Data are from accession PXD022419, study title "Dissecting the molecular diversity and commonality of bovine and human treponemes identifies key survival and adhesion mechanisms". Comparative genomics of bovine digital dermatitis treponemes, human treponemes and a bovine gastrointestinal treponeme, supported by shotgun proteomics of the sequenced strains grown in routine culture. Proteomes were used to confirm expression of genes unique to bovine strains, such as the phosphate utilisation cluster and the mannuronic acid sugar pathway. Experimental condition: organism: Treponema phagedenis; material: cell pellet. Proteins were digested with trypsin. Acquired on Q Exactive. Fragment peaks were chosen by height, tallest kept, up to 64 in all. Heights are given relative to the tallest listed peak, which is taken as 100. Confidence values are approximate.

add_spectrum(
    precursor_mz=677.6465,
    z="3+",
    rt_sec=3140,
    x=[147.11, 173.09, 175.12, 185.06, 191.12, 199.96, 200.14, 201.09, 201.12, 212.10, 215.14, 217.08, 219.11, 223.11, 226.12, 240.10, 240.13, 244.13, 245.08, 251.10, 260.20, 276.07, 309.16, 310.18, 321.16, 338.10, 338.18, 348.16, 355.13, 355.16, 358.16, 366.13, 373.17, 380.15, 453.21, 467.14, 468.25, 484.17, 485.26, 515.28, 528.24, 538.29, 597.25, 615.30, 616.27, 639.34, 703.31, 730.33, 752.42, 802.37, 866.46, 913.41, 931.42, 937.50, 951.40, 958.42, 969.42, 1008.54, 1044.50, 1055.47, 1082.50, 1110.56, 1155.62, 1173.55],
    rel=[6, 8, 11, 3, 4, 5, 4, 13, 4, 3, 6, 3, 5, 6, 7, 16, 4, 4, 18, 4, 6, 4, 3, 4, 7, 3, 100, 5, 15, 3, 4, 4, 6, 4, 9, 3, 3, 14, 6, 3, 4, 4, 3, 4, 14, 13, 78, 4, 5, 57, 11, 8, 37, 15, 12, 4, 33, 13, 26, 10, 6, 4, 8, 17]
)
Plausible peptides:
- EQDELDKELEVSYDYR (confidence 0.99)
Elemental formula: C87H131N21O35 | Calculated mass: 2029.9116 Da | Mass error: +3.0 ppm | Share of listed intensity explained: 69% | Bond coverage: 9 of 15 | Precursor neutral mass: 2029.918 Da | Order not fixed by the main ion series: E1-K7
Peak assignments: y1 175.12, y2 338.18, y3 453.21, y4 616.27, y5 703.31, y6 802.37, y7 931.42, y8 1044.50, y9 1173.55, y2-NH3 321.16, y7-H2O 913.41, b2-H2O 240.10, b3-H2O 355.13, b4-H2O 484.17, b5-H2O 597.25, b8-H2O 969.42, b9-H2O 1082.50, DE-CO internal 217.08, SY-CO internal 223.11, DK internal 244.13, DE internal 245.08, SY internal 251.10, DKE-H2O internal 355.16, DEL internal 358.16, SYD internal 366.13, DKE internal 373.17
Further peaks fit a co-eluting peptide: AEFAANITYDIK/2 at m/z 678.35, with y1 147.11, b2 201.09, y2 260.20, b3 348.16, y4 538.29, y5 639.34, y6 752.42, y7 866.46, y8 937.50, y9 1008.54